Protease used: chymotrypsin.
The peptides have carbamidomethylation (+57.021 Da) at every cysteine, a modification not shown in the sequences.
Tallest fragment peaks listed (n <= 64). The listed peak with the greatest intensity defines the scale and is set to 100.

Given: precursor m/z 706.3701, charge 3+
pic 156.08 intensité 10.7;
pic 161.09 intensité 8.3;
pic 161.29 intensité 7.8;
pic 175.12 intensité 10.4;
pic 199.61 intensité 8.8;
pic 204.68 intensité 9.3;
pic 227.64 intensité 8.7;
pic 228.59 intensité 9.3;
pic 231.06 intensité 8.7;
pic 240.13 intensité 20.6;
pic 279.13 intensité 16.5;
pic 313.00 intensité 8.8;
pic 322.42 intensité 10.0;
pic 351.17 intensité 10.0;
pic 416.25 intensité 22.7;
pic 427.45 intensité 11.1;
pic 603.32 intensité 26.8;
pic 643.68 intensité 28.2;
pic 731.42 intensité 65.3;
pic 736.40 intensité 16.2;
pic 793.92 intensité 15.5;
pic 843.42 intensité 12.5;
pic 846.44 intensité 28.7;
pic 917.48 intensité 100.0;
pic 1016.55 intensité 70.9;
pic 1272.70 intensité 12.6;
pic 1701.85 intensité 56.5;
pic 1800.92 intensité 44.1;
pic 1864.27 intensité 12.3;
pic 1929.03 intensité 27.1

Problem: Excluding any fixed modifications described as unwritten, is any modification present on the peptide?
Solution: Negative.

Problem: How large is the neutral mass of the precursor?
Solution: 2116.088 Da = 3 × (m/z − 1.00728).

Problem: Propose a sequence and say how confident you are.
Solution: STKVDDAQQKVADKSQNVR
Certainty: 99%
Could also be: nothing close

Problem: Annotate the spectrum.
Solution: a2 (161.09), y1 (175.12), int. DD (231.06), b4 (416.25), y5 (603.32), y17 3+ (643.68), y6 (731.42), y13 2+ (736.40), y14 2+ (793.92), y7 (846.44), y8 (917.48), y9 (1016.55), y11 (1272.70), y15 (1701.85), y16 (1800.92), y17 (1929.03)